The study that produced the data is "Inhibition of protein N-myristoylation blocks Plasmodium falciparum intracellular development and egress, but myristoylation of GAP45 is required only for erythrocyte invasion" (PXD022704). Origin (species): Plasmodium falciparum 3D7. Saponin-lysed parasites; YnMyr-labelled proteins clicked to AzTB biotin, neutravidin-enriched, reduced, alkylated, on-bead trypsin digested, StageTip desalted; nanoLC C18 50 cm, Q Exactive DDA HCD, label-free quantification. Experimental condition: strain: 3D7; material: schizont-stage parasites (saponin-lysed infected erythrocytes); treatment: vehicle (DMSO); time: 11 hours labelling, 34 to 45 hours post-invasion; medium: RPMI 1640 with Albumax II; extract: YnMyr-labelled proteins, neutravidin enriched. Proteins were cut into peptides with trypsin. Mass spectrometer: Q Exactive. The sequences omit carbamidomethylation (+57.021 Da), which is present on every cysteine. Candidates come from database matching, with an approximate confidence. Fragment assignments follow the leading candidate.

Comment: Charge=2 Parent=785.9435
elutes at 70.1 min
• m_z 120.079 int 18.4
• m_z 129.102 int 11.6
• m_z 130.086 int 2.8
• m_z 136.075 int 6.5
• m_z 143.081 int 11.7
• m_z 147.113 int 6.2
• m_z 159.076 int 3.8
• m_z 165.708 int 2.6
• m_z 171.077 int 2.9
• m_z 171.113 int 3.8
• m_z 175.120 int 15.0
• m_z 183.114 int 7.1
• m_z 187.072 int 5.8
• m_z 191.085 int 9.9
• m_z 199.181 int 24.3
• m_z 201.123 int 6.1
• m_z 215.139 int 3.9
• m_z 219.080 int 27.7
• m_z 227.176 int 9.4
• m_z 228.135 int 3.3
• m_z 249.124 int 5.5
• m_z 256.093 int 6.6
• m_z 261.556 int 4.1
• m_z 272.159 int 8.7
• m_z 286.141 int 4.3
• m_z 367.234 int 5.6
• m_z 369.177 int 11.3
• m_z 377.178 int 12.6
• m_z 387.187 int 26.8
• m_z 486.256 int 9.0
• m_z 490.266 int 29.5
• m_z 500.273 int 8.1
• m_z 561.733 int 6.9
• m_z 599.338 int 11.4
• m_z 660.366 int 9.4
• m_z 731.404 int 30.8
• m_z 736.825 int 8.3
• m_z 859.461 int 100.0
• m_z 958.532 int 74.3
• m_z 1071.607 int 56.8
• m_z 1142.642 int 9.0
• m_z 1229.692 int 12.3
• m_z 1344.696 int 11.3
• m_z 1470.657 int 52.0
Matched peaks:
AA internal	143.081
SA internal	159.076
AV internal	171.113
y_1	175.120
LS-18 internal	183.114
a_2	199.181
LS internal	201.123
b_2	227.176
VQ internal	228.135
SAL internal	272.159
y_3	377.178
LDSA internal	387.187
y_4	490.266
b_5	500.273
y_6	660.366
y_7	731.404
y_8	859.461
y_9	958.532
y_10	1071.607
y_11	1142.642
y_12	1229.692
y_13	1344.696
Peptide matches:
#1 ILDSALVQAAVLSDR	secure
Modified residues: none | Monoisotopic mass: 1569.8726 Da | Precursor error: -0.1 ppm | Bond coverage: 11 of 14 | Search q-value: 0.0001 | Protein: Chaperone protein ClpB1 (PF3D7_0816600, Q8IB03) | Protein positions: 519-533 | Measured neutral mass: 1569.872 Da